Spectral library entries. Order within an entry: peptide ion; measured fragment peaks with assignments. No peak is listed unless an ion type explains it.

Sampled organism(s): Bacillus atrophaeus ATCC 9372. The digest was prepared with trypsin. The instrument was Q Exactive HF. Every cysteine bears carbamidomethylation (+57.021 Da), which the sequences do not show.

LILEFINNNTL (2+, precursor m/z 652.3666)
120.08(5) "imm. F"
132.10(12) "y1+"
199.18(100) "a2+"
215.14(22) "y2-H2O+"
227.17(71) "b2+"
233.15(15) "y2+"
329.18(5) "y3-H2O+"
340.26(13) "b3+"
343.14(6) "int. NNN"
356.22(7) "int. ILE"
372.19(4) "int. LEF-H2O"
390.20(19) "int. LEF"
469.30(9) "b4+"
503.29(15) "int. ILEF"
557.26(6) "y5-H2O+"
558.25(9) "y5-NH3+"
588.38(5) "a5+"
616.37(12) "b5+"
729.45(4) "b6+"
818.41(4) "y7-NH3+"
Confidence in the match: near certain, 99%

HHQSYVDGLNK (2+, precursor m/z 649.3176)
110.07(87) "imm. H"
129.10(63) "y1-H2O+"
130.09(15) "y1-NH3+"
147.11(23) "y1+"
244.13(19) "y2-NH3+"
247.13(13) "a2+"
261.16(40) "y2+"
266.12(22) "int. HQ"
275.12(100) "b2+"
374.24(16) "y3+"
385.17(32) "b3-H2O+"
431.26(60) "y4+"
546.29(25) "y5+"
580.79(68) "y10++"
640.31(17) "p-H2O++"
867.37(18) "b7+"
895.44(32) "y8+"
924.39(14) "b8+"
1005.48(14) "y9-H2O+"
1006.48(19) "y9-NH3+"
1023.50(38) "y9+"
Confidence in the match: near certain, 99%